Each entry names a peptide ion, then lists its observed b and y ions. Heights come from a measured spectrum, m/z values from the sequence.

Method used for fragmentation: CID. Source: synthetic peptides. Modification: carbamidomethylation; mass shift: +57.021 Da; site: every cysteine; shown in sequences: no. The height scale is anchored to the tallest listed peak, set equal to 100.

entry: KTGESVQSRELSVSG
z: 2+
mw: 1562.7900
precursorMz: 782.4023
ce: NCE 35
MZ: [349.172, 416.214, 462.256, 487.257, 503.246, 531.283, 551.778, 574.799, 591.298, 602.314, 608.320, 639.320, 651.836, 667.831, 701.370, 718.355, 730.373, 744.886, 747.400, 817.405, 834.432, 962.490, 973.506, 1061.559, 1102.549, 1148.591, 1215.633, 1277.633, 1302.665, 1334.655, 1401.733, 1435.702]
int: [1.00, 4.00, 2.00, 2.00, 3.00, 2.00, 5.00, 2.00, 2.00, 8.00, 26.00, 1.00, 34.01, 1.00, 100.00, 7.00, 11.00, 60.99, 9.00, 4.00, 17.00, 18.99, 5.00, 8.00, 6.00, 22.00, 8.00, 3.00, 2.00, 18.99, 1.00, 18.99]
ion: ["y4", "b4", "y5", "b9++", "b5", "y10++", "b10++", "y11++", "y6", "b6", "b11++", "y12++", "b12++", "y13++", "b13++", "y14++", "b7", "b14++", "y7", "b8", "y8", "y9", "b9", "y10", "b10", "y11", "b11", "y12", "b12", "y13", "b13", "y14"]

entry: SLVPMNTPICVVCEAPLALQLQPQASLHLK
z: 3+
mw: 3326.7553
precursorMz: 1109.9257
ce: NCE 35
MZ: [828.993, 893.520, 1021.579, 1188.132, 1293.201, 1343.725, 1400.746]
int: [9.09, 36.35, 9.09, 9.09, 100.00, 27.27, 18.18]
ion: ["y15++", "y8", "y9", "y21++", "y23++", "y24++", "y25++"]

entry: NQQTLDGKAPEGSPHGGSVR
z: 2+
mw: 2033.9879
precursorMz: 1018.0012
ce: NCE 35
MZ: [371.167, 472.215, 475.262, 540.265, 585.299, 612.321, 620.302, 663.818, 668.342, 700.326, 709.374, 757.348, 796.406, 832.921, 853.427, 885.442, 896.950, 930.945, 956.480, 982.470, 1079.523, 1150.560, 1182.575, 1239.596, 1278.655, 1326.628, 1335.676, 1423.681, 1450.703, 1560.740, 1563.787, 1664.835, 1674.783, 1860.883]
int: [6.00, 5.00, 9.00, 1.00, 7.00, 4.00, 1.00, 2.00, 10.00, 24.00, 27.00, 3.00, 7.00, 9.00, 26.00, 11.00, 4.00, 4.00, 38.99, 12.00, 100.00, 56.01, 10.00, 2.00, 4.00, 7.00, 66.99, 1.00, 11.00, 3.00, 5.00, 2.00, 1.00, 1.00]
ion: ["b3", "b4", "y5", "y11++", "b5", "y6", "b12++", "b13++", "y14++", "b6", "y7", "b7", "y8", "y17++", "y9", "b8", "y18++", "b19++", "b9", "y10", "y11", "y12", "b11", "b12", "y13", "b13", "y14", "b14", "y15", "b15", "y16", "y17", "b17", "b19"]

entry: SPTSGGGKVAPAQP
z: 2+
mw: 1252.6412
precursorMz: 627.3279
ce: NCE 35
MZ: [373.172, 412.219, 470.248, 483.256, 484.762, 505.767, 569.796, 582.325, 672.331, 767.441, 771.400, 824.462, 842.437, 881.484, 968.516, 1010.527, 1138.585]
int: [1.00, 13.00, 2.00, 2.00, 1.00, 1.00, 100.00, 1.00, 2.00, 2.00, 4.00, 3.00, 31.01, 4.00, 3.00, 6.00, 13.00]
ion: ["b4", "y4", "b11++", "y5", "y11++", "b12++", "b13++", "y6", "b8", "y8", "b9", "y9", "b10", "y10", "y11", "b12", "b13"]

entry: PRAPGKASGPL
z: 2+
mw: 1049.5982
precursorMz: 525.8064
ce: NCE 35
MZ: [229.155, 240.140, 254.161, 286.176, 286.674, 304.187, 325.198, 373.208, 383.222, 399.229, 411.733, 422.251, 444.245, 460.259, 477.280, 479.272, 572.340, 607.367, 629.362, 678.405, 726.414, 765.437, 797.452, 822.458]
int: [100.00, 4.65, 39.53, 23.25, 4.65, 4.65, 18.60, 20.94, 9.30, 4.65, 16.28, 2.33, 13.95, 46.51, 13.95, 9.30, 4.65, 67.43, 4.65, 58.15, 32.57, 23.25, 41.87, 81.40]
ion: ["y2", "b5++", "b2", "y3", "y6++", "b6++", "b3", "y4", "b8++", "y9++", "b9++", "b4", "y5", "b10++", "y10++", "b5", "y6", "b6", "y7", "b7", "y8", "b8", "y9", "b9"]

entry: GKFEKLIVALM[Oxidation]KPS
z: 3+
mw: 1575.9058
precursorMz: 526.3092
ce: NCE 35
MZ: [186.124, 203.103, 296.162, 331.198, 333.192, 352.211, 381.215, 408.753, 437.757, 458.287, 462.235, 478.233, 493.805, 494.299, 550.347, 558.346, 590.330, 591.317, 622.868, 623.865, 662.354, 687.913, 696.402, 703.414, 736.439, 760.449, 761.423, 816.498, 874.507, 915.566, 986.603, 987.591, 1099.687]
int: [8.00, 7.00, 6.00, 13.00, 3.00, 3.00, 16.00, 17.00, 6.00, 26.00, 14.00, 27.00, 18.99, 11.00, 13.00, 5.00, 6.00, 48.00, 10.00, 7.00, 72.02, 17.00, 100.00, 12.00, 2.00, 3.00, 33.01, 18.01, 5.00, 9.00, 3.00, 4.00, 1.00]
ion: ["b2", "y2", "y5++", "y3", "b3", "b6++", "y7++", "b7++", "y8++", "b8++", "b4", "y4", "b9++", "y9++", "b10++", "y10++", "b5", "y5", "y11++", "b11++", "y6", "b12++", "y12++", "b6", "b13++", "y13++", "y7", "b7", "y8", "b8", "b9", "y9", "b10"]

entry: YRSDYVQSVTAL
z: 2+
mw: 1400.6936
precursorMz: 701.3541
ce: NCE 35
MZ: [203.139, 304.187, 320.172, 403.255, 456.714, 490.287, 500.230, 522.231, 549.764, 600.288, 618.346, 619.822, 635.807, 685.294, 717.414, 784.362, 880.477, 912.421, 999.453, 1098.521, 1199.569, 1270.606]
int: [1.92, 21.15, 1.92, 3.85, 26.93, 11.54, 3.85, 5.77, 15.38, 50.00, 71.14, 11.54, 100.00, 13.46, 5.77, 30.76, 1.92, 46.14, 11.54, 92.29, 21.15, 3.85]
ion: ["y2", "y3", "b2", "y4", "b7++", "y5", "b8++", "b4", "b9++", "b10++", "y6", "y11++", "b11++", "b5", "y7", "b6", "y8", "b7", "b8", "b9", "b10", "b11"]

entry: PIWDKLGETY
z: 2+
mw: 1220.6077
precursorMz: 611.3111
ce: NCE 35
MZ: [182.081, 211.144, 283.129, 397.223, 412.171, 469.193, 470.250, 512.250, 520.774, 562.785, 582.277, 640.345, 710.372, 753.429, 810.451, 825.399, 939.493, 1011.478, 1040.541, 1124.562]
int: [10.00, 17.00, 8.00, 7.00, 1.00, 2.00, 2.00, 36.01, 27.00, 2.00, 5.00, 3.00, 8.00, 6.00, 3.00, 20.00, 11.00, 100.00, 42.99, 5.00]
ion: ["y1", "b2", "y2", "b3", "y3", "y4", "b8++", "b4", "b9++", "y9++", "y5", "b5", "y6", "b6", "b7", "y7", "b8", "y8", "b9", "y9"]

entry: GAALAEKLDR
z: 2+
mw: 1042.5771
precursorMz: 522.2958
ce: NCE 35
MZ: [175.119, 200.103, 290.146, 313.187, 366.206, 384.224, 403.230, 422.748, 458.267, 493.785, 513.267, 531.325, 641.362, 660.367, 731.405, 754.446, 844.489, 869.473, 915.526]
int: [15.00, 20.00, 7.00, 8.00, 12.00, 7.00, 24.00, 52.00, 75.00, 13.00, 16.00, 33.01, 2.00, 56.98, 100.00, 8.00, 16.00, 28.00, 6.00]
ion: ["y1", "b3", "y2", "b4", "y6++", "b5", "y3", "y7++", "y8++", "y9++", "b6", "y4", "b7", "y5", "y6", "b8", "y7", "b9", "y8"]

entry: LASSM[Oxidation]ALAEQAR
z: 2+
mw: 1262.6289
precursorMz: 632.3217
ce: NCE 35
MZ: [185.128, 246.156, 272.160, 359.193, 374.215, 453.229, 496.745, 503.257, 506.228, 540.261, 574.294, 575.780, 577.265, 687.378, 690.349, 758.416, 761.386, 890.429, 905.451, 992.483, 1018.487, 1079.515, 1089.525]
int: [3.00, 12.00, 3.00, 2.00, 31.01, 7.00, 5.00, 60.01, 17.00, 40.99, 100.00, 26.00, 18.99, 45.00, 26.00, 46.00, 22.00, 15.00, 18.99, 14.00, 9.00, 20.00, 10.00]
ion: ["b2", "y2", "b3", "b4", "y3", "y8++", "y9++", "y4", "b5", "y10++", "y5", "y11++", "b6", "y6", "b7", "y7", "b8", "b9", "y8", "y9", "b10", "y10", "b11"]

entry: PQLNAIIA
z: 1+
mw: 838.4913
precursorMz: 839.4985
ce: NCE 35
MZ: [339.203, 453.246, 524.283, 614.387, 637.367, 750.451]
int: [18.99, 14.00, 29.00, 3.00, 100.00, 66.99]
ion: ["b3", "b4", "b5", "y6", "b6", "b7"]